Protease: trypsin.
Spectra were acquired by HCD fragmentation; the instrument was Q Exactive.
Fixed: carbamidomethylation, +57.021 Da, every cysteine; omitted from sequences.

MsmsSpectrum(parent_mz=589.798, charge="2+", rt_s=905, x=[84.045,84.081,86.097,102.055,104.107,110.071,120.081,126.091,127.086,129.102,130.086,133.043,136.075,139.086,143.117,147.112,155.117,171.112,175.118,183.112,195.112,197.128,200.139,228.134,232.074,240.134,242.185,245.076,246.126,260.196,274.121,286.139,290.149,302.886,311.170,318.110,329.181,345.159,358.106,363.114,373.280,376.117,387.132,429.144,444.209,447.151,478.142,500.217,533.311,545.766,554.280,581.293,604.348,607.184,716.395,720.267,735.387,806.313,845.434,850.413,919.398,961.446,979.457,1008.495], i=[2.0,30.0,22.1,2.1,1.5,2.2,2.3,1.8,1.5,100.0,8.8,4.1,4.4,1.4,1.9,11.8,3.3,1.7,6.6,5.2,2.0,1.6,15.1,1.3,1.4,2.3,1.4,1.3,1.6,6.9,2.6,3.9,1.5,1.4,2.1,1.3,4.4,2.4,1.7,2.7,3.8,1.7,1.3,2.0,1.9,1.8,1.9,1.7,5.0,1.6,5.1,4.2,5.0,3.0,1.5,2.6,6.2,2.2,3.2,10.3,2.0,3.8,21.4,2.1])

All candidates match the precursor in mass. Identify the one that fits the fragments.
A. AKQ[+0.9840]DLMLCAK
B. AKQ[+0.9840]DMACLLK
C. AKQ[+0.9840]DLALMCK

AKQ[+0.9840]DMACLLK, candidate B. Matched b and y ions stand at 9 for A, 14 for B and 8 for C.

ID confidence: 0.99
Peak labels:
129.102  y1-H2O
84.081  immonium K-NH3
86.097  immonium L/I
979.457  y8
200.139  b2
147.112  y1
850.413  y7
130.086  y1-NH3
260.196  y2
735.387  y6
183.112  b2-NH3
554.280  y9++
533.311  y4
604.348  y5
329.181  b3
133.043  immonium C(cam)
373.280  y3
961.446  y8-H2O
363.114  int MAC
274.121  int CL
345.159  int ACL
806.313  b7
311.170  b3-H2O
919.398  b8
478.142  int DMAC
444.209  b4
447.151  int Q[+0.9840]DMA
376.117  int Q[+0.9840]DM
246.126  int CL-CO
545.766  y9-NH3++
232.074  int AC
242.185  y2-H2O
245.076  int Q[+0.9840]D
318.110  int DMA